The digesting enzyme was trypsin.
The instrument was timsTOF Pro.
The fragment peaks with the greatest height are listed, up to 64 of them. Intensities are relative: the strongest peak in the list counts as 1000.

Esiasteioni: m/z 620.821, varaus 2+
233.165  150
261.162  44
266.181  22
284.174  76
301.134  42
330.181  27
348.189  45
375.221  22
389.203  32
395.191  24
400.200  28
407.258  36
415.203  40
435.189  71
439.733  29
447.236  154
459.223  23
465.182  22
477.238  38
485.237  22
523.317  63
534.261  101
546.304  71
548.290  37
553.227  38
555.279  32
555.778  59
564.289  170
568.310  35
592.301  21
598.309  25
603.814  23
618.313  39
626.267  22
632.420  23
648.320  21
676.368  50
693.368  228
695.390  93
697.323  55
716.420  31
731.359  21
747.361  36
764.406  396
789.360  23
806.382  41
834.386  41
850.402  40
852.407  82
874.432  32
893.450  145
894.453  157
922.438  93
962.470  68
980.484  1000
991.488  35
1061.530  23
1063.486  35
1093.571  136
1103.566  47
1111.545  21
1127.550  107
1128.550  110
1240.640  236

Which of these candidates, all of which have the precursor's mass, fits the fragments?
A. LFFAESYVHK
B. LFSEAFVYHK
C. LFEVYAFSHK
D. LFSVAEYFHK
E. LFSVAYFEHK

LFSEAFVYHK (B). Matched b and y fragment ions: 6 for A, 12 for B, 5 for C, 8 for D and 8 for E.

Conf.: 0.99
Marked peaks: a2 = 233.165, b2 = 261.162, y2 = 284.174, b3-H2O = 330.181, b3 = 348.189, VYH internal = 400.200, FSEA internal = 435.189, y3 = 447.236, b4-H2O = 459.223, b4 = 477.238, y4 = 546.304, y9-H2O^2+ = 555.279, y9^2+ = 564.289, y5 = 693.368, y6 = 764.406, y7 = 893.450, y7 M+1 = 894.453, y8-H2O = 962.470, y8 = 980.484, y9 = 1127.550, y9 M+1 = 1128.550, precursor = 1240.640